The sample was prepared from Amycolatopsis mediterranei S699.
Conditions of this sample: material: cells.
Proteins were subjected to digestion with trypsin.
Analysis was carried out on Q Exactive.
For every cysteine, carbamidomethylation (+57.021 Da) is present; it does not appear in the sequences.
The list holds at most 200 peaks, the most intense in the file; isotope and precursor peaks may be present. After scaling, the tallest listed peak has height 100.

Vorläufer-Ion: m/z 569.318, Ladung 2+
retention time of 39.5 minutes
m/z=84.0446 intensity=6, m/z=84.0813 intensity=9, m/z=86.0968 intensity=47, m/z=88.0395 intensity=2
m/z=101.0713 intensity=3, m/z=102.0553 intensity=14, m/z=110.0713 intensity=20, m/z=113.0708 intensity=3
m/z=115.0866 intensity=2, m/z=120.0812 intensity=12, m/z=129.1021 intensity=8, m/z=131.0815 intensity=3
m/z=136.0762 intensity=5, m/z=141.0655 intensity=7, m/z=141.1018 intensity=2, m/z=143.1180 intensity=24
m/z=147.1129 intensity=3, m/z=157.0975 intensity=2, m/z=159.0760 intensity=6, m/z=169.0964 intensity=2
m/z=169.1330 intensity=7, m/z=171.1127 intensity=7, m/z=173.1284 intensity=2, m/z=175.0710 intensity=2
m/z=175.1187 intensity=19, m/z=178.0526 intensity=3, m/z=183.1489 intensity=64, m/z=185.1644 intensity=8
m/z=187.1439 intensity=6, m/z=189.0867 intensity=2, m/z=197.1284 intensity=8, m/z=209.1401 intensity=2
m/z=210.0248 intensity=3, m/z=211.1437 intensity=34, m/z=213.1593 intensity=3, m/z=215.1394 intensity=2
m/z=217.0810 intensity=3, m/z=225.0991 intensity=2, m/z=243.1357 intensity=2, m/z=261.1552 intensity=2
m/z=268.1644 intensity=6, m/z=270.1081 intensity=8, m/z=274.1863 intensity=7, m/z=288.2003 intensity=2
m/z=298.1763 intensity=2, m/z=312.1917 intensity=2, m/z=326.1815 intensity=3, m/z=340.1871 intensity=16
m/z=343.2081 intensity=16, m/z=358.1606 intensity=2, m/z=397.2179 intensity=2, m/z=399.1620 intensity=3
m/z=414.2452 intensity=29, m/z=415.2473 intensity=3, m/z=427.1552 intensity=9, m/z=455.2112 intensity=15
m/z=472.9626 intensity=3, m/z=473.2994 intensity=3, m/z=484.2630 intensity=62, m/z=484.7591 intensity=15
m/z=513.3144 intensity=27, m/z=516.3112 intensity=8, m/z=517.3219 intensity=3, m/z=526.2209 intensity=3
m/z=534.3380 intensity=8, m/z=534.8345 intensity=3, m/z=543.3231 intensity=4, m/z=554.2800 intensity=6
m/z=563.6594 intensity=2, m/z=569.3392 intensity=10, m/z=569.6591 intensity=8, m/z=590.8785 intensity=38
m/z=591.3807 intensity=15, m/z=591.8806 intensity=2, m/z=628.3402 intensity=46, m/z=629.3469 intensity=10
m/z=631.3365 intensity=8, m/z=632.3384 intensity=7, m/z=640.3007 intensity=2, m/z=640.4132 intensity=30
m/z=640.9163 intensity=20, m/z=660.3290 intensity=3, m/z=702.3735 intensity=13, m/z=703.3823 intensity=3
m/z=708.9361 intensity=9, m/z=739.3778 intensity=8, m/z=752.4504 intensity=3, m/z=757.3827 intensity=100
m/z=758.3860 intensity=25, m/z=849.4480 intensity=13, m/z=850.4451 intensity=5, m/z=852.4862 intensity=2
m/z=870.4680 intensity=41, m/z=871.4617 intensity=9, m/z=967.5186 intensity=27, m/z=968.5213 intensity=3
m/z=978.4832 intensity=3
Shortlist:
1. GLPLEDVAPAR | firm, 99%
Molecular formula: C50H84N14O16; Theoretical neutral mass: 1136.6190 Da; Intensity explained: 61%; Cleavages seen: 8 of 10; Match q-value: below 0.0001; Source protein: Small ribosomal subunit protein uS5 (rpsE, A0A9R0NRB9); Location: 195-205; Organism: Amycolatopsis mediterranei; Observed mass: 1136.621 Da; Order not shown by the fragments: G1-L2, P9-A10
Peak labels:
mz,ion
175.1187,y1
343.2081,y3
414.2452,y4
513.3144,y5
628.3402,y6
757.3827,y7
870.4680,y8
967.5186,y9
484.2630,y9++
171.1127,b2
268.1644,b3
326.1815,y3-NH3
397.2179,y4-NH3
739.3778,y7-H2O
143.1180,a2
141.1018,internal AP-CO
169.0964,internal AP
183.1489,internal LP-CO
211.1437,internal LP
215.1394,internal LE-CO
243.1357,internal LE
340.1871,internal PLE
358.1606,internal LED
455.2112,internal PLED
554.2800,internal PLEDV
84.0446,E-H2O immonium
86.0968,L/I immonium
88.0395,D immonium
102.0553,E immonium
415.2473,y4 13C
629.3469,y6 13C
758.3860,y7 13C
968.5213,y9 13C